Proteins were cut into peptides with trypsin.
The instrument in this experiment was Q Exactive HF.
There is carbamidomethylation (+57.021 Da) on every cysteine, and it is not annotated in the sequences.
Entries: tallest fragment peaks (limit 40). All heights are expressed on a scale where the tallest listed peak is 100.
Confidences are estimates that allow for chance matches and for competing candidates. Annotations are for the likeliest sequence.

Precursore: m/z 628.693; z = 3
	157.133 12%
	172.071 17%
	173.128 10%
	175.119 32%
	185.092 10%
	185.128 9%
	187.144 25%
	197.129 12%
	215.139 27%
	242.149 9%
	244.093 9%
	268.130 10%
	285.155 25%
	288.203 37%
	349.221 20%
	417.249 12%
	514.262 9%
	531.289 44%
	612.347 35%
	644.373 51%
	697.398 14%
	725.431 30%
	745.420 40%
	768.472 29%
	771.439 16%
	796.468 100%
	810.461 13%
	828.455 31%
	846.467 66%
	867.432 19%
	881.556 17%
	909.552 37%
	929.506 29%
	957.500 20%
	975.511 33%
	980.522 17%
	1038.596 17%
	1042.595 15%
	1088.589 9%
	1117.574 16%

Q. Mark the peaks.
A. 157.13 -> LA-CO internal, 175.12 -> y1, 185.13 -> LA internal, 187.14 -> TL-CO internal, 197.13 -> TL-H2O internal, 215.14 -> TL internal, 244.09 -> NE internal, 288.20 -> y2, 417.25 -> y3, 514.26 -> y4-NH3, 531.29 -> y4, 612.35 -> b5, 644.37 -> y5, 725.43 -> b6, 745.42 -> y6, 768.47 -> a7, 796.47 -> b7, 828.46 -> y7-H2O, 846.47 -> y7, 881.56 -> a8, 909.55 -> b8, 957.50 -> y8-H2O, 975.51 -> y8, 1038.60 -> b9, 1088.59 -> y9

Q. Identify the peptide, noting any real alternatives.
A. VLRNELALETTLNEIR (prob. 99%)

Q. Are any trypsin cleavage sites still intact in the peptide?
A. 1, located after R3.

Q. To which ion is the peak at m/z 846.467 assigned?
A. The signal at m/z 846.467 corresponds to y7, namely the last 7 residues (TTLNEIR), charge 1+.

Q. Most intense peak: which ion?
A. The peak at m/z 796.468 comes from b7, that is, the first 7 residues (VLRNELA), charge 1+.